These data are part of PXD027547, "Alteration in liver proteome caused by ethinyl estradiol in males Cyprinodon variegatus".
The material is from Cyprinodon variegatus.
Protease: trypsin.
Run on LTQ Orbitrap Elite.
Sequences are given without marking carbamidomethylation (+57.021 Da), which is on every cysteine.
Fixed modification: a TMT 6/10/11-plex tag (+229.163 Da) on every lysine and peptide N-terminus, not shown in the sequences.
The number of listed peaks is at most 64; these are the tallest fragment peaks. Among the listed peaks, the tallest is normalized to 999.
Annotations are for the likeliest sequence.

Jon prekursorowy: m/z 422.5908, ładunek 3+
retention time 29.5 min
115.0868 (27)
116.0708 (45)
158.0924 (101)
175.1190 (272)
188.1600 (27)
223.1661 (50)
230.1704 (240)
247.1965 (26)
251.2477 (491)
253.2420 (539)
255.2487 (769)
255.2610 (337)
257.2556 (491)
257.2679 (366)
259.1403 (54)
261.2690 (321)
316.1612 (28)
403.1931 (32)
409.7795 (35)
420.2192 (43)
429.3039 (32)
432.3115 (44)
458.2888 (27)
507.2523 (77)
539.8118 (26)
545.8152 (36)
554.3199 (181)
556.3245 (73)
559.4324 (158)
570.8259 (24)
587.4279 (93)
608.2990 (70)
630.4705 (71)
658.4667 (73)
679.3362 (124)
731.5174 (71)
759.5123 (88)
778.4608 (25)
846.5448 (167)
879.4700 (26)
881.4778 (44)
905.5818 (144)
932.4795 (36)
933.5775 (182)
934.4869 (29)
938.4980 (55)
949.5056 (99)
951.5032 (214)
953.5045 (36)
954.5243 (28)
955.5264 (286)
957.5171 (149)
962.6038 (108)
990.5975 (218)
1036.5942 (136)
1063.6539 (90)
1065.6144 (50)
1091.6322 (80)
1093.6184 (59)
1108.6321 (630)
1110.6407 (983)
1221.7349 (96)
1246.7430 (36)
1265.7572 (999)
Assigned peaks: y_1 +R 175.1190, y_4 +SGT 420.2192, y_5 +S 507.2523, y_6 +T 608.2990, y_7 +A 679.3362, b_1 +K 587.4279, b_2 +A 658.4667, b_3 +T 759.5123, b_4 +S 846.5448, b_5 +S 933.5775, b_6 +G 990.5975, y_1-17 158.0924, y_2-17 259.1403, y_3-17 316.1612, y_4-17 403.1931, b_5-18^2+ 458.2888, a_1 559.4324, a_2 630.4705, a_3 731.5174, a_5 905.5818, a_6 962.6038, precursor 1265.7572, whole tag 230.1704
Possible identities:
1. KATSSGTR (0.99)
Calculated mass: 1264.7505 Da
Explained intensity: 33%
Cleavages seen: 7 of 7
Source protein: Protein transport protein Sec61 subunit beta (A0A3Q2CQE6)
Measured neutral mass: 1264.751 Da
Order not shown by the fragments: none